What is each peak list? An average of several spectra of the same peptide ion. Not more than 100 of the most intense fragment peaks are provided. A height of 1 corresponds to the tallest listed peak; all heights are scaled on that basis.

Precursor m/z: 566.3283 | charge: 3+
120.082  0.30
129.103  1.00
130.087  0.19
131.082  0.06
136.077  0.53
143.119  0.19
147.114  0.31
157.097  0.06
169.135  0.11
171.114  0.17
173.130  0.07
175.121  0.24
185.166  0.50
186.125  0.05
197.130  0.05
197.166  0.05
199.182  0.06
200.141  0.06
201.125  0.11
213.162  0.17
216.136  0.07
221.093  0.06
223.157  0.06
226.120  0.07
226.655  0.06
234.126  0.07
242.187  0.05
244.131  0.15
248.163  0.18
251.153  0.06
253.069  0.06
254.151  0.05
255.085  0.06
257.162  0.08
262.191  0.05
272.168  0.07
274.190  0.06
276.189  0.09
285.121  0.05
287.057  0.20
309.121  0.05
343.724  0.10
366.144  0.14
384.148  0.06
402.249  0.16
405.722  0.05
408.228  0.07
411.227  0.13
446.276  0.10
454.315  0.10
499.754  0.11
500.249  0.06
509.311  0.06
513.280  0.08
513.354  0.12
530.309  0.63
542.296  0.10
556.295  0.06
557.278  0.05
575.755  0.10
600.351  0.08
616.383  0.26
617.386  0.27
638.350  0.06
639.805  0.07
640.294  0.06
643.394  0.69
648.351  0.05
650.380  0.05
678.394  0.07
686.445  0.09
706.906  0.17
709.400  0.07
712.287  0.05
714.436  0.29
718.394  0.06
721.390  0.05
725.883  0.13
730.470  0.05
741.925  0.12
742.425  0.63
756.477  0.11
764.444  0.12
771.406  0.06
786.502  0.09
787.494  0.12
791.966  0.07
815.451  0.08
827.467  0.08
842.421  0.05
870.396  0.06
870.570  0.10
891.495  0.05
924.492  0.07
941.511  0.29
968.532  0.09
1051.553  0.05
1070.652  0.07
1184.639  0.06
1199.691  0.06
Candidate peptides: {"VATLKGADANILQQVR": "confident"}
Mods: none | Elemental formula: C73H129N23O23 | Calculated mass: 1695.9632 Da | Protein match: Phosphoserine phosphatase (serB, P0AGB0) | Residues: 162-177 | Residues the ladder does not order: V1-A2, T3-K5, G6-A9
Ions assigned: 175.121 -> y1 | 274.190 -> y2 | 402.249 -> y3 | 530.309 -> y4 | 643.394 -> y5 | 756.477 -> y6 | 1184.639 -> y11 | 171.114 -> b2 | 827.467 -> b9 | 941.511 -> b10 | 257.162 -> y2-NH3 | 513.280 -> y4-NH3 | 254.151 -> b3-H2O | 405.722 -> b9-NH3++ | 924.492 -> b10-NH3 | 143.119 -> a2

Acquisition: The sample was prepared from Escherichia coli. Ion dissociation was performed by HCD.